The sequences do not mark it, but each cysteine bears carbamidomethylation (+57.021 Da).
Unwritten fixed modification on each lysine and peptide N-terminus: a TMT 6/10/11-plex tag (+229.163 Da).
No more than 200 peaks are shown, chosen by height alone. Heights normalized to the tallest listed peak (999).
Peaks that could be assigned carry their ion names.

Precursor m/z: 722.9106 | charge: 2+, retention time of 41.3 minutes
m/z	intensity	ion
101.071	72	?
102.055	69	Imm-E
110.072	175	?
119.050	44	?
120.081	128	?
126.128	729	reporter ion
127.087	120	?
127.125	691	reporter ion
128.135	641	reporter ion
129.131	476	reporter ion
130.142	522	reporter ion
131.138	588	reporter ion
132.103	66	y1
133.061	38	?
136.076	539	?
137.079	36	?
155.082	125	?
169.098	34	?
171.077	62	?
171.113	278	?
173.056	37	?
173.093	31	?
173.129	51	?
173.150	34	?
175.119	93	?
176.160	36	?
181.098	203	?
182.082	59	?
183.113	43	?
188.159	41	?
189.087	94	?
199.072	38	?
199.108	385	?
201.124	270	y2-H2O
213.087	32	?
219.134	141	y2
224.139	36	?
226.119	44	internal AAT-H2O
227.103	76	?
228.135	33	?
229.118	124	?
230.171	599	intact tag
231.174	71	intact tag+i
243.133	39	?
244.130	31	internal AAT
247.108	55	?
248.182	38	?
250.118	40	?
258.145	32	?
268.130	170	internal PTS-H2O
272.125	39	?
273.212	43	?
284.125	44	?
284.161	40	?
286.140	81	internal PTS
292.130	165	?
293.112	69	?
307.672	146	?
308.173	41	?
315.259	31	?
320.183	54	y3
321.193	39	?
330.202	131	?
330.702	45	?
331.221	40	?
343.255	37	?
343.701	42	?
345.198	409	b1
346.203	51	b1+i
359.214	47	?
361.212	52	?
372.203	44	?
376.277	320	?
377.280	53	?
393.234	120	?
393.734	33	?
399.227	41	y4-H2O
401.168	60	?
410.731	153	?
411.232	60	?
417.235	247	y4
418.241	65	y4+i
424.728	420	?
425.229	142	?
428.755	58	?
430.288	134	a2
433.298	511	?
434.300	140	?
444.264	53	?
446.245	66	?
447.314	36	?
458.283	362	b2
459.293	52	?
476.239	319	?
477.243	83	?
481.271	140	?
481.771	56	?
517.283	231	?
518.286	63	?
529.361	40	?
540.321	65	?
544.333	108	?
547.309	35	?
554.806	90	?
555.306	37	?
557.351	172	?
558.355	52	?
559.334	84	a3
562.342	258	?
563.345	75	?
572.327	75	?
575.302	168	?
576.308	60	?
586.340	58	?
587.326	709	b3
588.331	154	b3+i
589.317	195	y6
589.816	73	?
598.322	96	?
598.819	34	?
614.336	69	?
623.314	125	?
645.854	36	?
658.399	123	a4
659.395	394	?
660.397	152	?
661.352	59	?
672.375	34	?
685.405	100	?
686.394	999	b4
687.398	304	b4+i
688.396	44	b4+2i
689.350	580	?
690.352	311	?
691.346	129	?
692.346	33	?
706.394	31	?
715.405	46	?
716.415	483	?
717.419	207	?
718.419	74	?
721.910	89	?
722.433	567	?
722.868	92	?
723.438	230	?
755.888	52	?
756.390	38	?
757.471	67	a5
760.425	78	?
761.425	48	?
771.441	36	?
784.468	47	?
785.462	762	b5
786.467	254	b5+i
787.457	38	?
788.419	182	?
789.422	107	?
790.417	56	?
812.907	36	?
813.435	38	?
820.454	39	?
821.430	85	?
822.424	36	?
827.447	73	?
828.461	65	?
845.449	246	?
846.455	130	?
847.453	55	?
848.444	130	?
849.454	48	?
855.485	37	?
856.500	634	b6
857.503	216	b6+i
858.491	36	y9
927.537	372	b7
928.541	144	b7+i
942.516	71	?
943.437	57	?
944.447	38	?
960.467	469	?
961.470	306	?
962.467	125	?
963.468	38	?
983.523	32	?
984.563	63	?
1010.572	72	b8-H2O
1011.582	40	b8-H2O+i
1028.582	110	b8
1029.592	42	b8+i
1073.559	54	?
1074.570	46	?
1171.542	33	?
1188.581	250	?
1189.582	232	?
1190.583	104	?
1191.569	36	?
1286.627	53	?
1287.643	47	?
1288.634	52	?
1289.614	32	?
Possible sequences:
- DLEVVAATPTSL [0.99]
Mods: only the fixed ones | Calculated mass: 1443.8024 Da | Bond coverage: 11 of 11 | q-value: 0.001 | Measured neutral mass: 1443.807 Da | Peptide ends: one end was not made by the enzyme

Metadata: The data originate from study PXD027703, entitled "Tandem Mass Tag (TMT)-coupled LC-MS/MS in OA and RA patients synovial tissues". The sample was sourced from Homo sapiens. Recorded for this sample: run type: fraction series; material: synovial tissue; mixed groups: rheumatoid arthritis pools and osteoarthritis pools; extract: high pH reversed-phase peptide fraction. The peptides come from proteins digested with trypsin. How were the spectra acquired? On Q Exactive, using HCD.